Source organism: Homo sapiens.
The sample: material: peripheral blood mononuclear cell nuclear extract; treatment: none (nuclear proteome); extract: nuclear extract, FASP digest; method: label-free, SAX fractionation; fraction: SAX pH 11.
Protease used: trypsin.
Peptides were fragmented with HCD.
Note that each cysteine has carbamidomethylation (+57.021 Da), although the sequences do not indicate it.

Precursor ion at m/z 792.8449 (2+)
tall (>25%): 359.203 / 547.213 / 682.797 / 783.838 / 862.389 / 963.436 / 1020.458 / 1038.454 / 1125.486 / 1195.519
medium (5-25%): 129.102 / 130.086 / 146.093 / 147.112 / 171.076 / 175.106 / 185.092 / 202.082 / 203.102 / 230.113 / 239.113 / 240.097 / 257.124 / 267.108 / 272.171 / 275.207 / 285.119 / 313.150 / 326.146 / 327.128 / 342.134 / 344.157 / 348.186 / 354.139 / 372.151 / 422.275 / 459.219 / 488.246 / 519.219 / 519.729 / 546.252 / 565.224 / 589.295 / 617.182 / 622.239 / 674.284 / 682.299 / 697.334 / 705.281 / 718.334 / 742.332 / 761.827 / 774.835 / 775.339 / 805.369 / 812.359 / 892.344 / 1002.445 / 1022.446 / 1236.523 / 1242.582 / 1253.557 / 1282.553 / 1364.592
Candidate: TTQQSPEDCDFKK at M+1
Match confidence: strong
Mods: only the fixed ones | Intensity explained: 41% | Protein: Cathelicidin antimicrobial peptide (CAMP, P49913) | Species: Homo sapiens
Annotation: y1-H2O at 129.102; y1-NH3 at 130.086; y1 at 147.112; a2 at 175.106; b2-H2O at 185.092; b2 at 203.102; int TQ at 230.113; int QQ at 257.124; y2 at 275.207; b3-H2O at 313.150; int QQS-H2O at 326.146; int QQS at 344.157; y3 at 422.275; b4 at 459.219; y8 2+ at 519.729; b5 at 546.252; int PEDCD at 617.182; y11-H2O 2+ at 682.299; y11-NH3 2+ at 682.797; y5 at 697.334; precursor-NH3 2+ at 783.838; y6 at 812.359; y8 at 1038.454; y9 at 1125.486; y10-NH3 at 1236.523